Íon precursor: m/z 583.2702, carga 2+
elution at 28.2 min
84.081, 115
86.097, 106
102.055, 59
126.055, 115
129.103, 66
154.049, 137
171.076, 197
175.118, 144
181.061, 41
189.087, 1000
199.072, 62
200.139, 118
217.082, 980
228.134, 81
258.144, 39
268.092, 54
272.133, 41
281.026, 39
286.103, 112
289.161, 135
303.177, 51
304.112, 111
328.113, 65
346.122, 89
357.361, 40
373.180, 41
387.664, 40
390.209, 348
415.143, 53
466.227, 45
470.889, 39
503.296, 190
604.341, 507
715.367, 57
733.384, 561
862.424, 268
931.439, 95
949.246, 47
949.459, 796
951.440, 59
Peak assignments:
Imm-L/I	86.10
Imm-E	102.06
y1	175.12
a2	189.09
b2-H2O	199.07
b2	217.08
y2-NH3	272.13
b3-H2O	286.10
y2	289.16
b3	304.11
internal ESE-H2O	328.11
internal ESE	346.12
y3-NH3	373.18
y3	390.21
b4-H2O	415.14
y8-H2O²⁺	466.23
y4	503.30
y5	604.34
y6-H2O	715.37
y6	733.38
y7	862.42
y8-H2O	931.44
y8	949.46
Proposed peptide: SESEETLTNR (confidence 0.99)
Mods: none
Elemental formula: C45H76N14O22
Intensity explained: 82%
From protein: Catalase (BATR1942_17275, A0ABM5M2Q5)
Residues: 29-38
Protein's organism: Bacillus atrophaeus
Neutral mass: 1164.526 Da
Residues whose order the peaks leave open: S1-E2

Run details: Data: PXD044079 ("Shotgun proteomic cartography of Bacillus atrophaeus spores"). The material is from Bacillus atrophaeus ATCC 9372. enzyme=trypsin. Source instrument: Q Exactive HF.